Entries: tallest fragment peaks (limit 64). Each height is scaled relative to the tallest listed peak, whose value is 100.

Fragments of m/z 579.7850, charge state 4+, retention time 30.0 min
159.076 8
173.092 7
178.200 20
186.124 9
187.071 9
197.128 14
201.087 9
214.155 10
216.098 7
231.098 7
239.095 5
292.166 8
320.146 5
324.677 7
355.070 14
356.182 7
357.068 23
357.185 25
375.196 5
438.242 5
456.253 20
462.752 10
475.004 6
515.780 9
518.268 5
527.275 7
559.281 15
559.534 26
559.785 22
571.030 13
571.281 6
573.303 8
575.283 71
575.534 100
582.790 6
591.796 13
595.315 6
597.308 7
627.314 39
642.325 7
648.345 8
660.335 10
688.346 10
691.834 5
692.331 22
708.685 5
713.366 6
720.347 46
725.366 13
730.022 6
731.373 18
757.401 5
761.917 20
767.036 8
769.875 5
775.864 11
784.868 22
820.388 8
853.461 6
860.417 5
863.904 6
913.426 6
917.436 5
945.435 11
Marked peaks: y3 2+ +FVK = 197.128, y5 +GM[Oxidation] = 597.308, y6 +Q = 725.366, y7 +K = 853.461, y8 2+ +A = 462.752, y9 2+ +E = 527.275, y10 2+ +E = 591.796, y11 2+ +A = 627.314, y12 2+ +E = 691.834, y13 2+ +G = 720.347, y14 2+ +E = 784.868, y15 2+ +A = 820.388, y16 2+ +S = 863.904, y17 2+ +Y = 945.435, y19 3+ +GK = 692.331, y20 3+ +L = 730.022, b16 2+ = 860.417, y9-H2O 2+ = 518.268, y10-H2O 2+ = 582.790, y11-CH4SO 2+ = 595.315, y13-CH4SO 2+ = 688.346, y14-H2O 2+ = 775.864, b5-NH3 = 573.303, b6-NH3 = 660.335, b7-NH3 = 731.373, b9-NH3 = 917.436, a2 = 214.155, prec-H2O 4+ = 575.283, prec-NH3 4+ = 575.534, int(SA) = 159.076, int(AE-CO) = 173.092, int(GK) = 186.124, int(EG) = 187.071, int(AE) = 201.087, int(KY) = 292.166
ID: QLGKYSAEGEAEEAKQGM[Oxidation]FVK (99%)
Precursor error: +0.2 ppm
Matched intensity: 64%
Backbone bonds with an ion: 16 of 20
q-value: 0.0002

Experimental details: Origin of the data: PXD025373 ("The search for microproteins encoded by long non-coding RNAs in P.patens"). Sample organism: Physcomitrium patens. Recorded for this sample: material: gametophore; extract: endogenous peptides. A protease was not used on the sample before the peptides were measured. Acquired on Q Exactive HF with HCD.